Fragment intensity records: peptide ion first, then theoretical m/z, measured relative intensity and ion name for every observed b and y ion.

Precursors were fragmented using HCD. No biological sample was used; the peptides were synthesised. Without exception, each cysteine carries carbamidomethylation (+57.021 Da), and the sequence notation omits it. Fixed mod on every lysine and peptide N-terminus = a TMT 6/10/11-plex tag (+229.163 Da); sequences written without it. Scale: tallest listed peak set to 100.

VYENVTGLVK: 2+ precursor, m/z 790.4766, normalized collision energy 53
329.2386 100 b1
376.2757 36 y1
475.3441 12 y2
492.3019 31 b2
588.4282 2 y3
621.3445 30 b3
645.4497 4 y4
735.3875 22 b4
746.4974 2 y5
834.4559 4 b5
935.5035 2 b6
992.5250 2 b7

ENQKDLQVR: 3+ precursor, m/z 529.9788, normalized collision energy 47
175.1190 97 y1
274.1874 9 y2
359.2128 21 b1
402.2459 10 y3
473.2557 15 b2
479.7897 10 b4++
515.3300 71 y4
537.3032 100 b5++
593.8452 10 b6++
601.3143 12 b3
615.3618 6 y8++
630.3569 8 y5
657.8745 9 b7++
1073.5991 3 b5

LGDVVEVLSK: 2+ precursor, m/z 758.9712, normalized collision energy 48
343.2543 21 b1
376.2757 16 y1
400.2757 9 b2
463.3078 18 y2
515.3027 100 b3
576.3918 10 y3
614.3711 23 b4
675.4603 4 y4
713.4395 15 b5
804.5028 3 y5
842.4821 22 b6
903.5712 2 y6
941.5505 5 b7

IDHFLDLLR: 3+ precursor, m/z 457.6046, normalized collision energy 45
175.1190 27 y1
288.2030 4 y2
298.1737 8 b3++
343.2543 14 b1
371.7079 1 b4++
401.2871 24 y3
458.2812 100 b2
485.7634 1 b6++
516.3140 11 y4
595.3401 14 b3
629.3981 9 y5
776.4665 3 y6

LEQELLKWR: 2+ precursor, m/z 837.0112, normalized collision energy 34
175.1190 75 y1
343.2543 90 b1
361.1983 25 y2
472.2969 100 b2
472.8158 10 y5++
600.3555 25 b3
601.3664 50 y7++
656.9156 35 b7++
665.8876 15 y8++
718.4562 35 y3
729.3980 65 b4
749.9553 35 b8++
831.5402 30 y4
842.4821 30 b5
944.6243 50 y5
955.5662 25 b6
1073.6669 25 y6
1201.7255 50 y7
1312.8241 10 b7
1330.7681 55 y8

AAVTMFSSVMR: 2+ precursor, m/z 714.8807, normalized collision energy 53
175.1190 69 y1
301.2073 88 b1
306.1594 9 y2
372.2444 100 b2
405.2278 4 y3
471.3128 63 b3
492.2599 5 y4
572.3605 73 b4
579.2919 4 y5
703.4010 28 b5
850.4694 6 b6
937.5015 2 b7